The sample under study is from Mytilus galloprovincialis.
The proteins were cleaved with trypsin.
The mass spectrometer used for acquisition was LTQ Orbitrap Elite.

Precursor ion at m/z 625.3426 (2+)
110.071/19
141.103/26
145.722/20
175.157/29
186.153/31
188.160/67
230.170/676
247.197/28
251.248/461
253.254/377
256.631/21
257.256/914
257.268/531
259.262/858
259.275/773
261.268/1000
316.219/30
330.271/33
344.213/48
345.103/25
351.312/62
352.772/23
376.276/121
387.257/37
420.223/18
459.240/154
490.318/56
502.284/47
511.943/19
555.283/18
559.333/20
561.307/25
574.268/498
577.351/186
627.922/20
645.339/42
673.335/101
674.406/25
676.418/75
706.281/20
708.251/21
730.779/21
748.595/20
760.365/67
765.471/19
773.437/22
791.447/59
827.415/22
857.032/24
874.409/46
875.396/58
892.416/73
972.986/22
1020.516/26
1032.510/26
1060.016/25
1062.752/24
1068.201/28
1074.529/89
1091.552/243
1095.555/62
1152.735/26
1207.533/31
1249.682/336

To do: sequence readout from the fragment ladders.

Precursor m/z = 625.3426, charge = 2+, neutral mass = 1248.671 Da.

y ladder as read from the C-terminus, with water plus a proton (19.018) as the base:
y1 376.276: +357.258 = K(+229.16)
y2 490.318: +114.042 = N
y3 577.351: +87.033 = S
y4 676.418: +99.067 = V
y5 791.447: +115.029 = D
From the last y ion up to MH+: 458.23 = a gap that could be D + N, after taking off the terminal +229.16

From the N-terminus, the b series, with one proton (1.007) as its origin:
b1 344.213: +343.206 = N with the terminal +229.16
b2 459.240: +115.027 = D
b3 574.268: +115.028 = D
b4 673.335: +99.067 = V
b5 760.365: +87.030 = S
b6 874.409: +114.044 = N
Spacing between the final b ion and MH+ minus water: 357.26 = K(+229.16)

So the match is (tmt)-NDDVSNK(tmt), and its mass works out to 1248.672 Da.

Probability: 0.99
Annotation:
* 230.170 = cleaved tag
* 316.219 = a1
* 344.213 = b1
* 376.276 = y1
* 459.240 = b2
* 490.318 = y2
* 574.268 = b3
* 577.351 = y3
* 645.339 = a4
* 673.335 = b4
* 676.418 = y4
* 760.365 = b5
* 773.437 = y5-H2O
* 791.447 = y5
* 874.409 = b6
* 1249.682 = prec